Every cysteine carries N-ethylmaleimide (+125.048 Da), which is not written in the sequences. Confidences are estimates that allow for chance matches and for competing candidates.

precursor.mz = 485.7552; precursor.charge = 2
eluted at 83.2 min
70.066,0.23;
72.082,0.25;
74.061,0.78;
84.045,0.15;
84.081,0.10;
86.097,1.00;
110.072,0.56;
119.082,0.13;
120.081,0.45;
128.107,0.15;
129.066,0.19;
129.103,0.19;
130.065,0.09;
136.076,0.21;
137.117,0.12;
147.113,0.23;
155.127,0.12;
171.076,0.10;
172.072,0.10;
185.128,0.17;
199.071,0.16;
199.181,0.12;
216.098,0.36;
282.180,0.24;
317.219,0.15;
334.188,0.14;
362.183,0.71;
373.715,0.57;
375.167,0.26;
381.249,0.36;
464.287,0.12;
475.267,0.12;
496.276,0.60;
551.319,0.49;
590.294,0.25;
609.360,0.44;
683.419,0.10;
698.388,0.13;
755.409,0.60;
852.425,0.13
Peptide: TNGFSFGLK
Chance of being right: 0.99
Elemental formula: C45H67N11O13
Mass error: +4.0 ppm
Matched intensity: 44%
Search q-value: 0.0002
Taxon: Drosophila melanogaster
Precursor neutral mass: 969.496 Da
Explained peaks:
ion	m/z
a1	74.061
imm(K-17)	84.081
imm(L/I)	86.097
imm(F)	120.081
y1-18	129.103
y1	147.113
int(NG)	172.072
b2-17	199.071
b2	216.098
y3	317.219
y4	464.287
y5	551.319
y6	698.388
y7	755.409
y8-17	852.425

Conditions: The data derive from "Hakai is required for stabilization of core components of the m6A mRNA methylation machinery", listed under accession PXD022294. Sample organism: Drosophila melanogaster. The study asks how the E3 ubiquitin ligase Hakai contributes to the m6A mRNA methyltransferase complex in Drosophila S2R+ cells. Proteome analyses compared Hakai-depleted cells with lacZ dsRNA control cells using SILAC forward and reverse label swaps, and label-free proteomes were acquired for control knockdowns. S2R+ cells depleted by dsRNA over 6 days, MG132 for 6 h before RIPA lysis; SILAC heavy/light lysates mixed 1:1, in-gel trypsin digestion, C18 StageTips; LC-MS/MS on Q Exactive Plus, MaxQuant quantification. Sample conditions: strain: S2R+; material: cells; silac mix: Hakai knockdown (heavy) vs lacZ control knockdown (light), forward. The enzyme used for digestion was trypsin. Precursors were fragmented using HCD; instrument: Q Exactive Plus.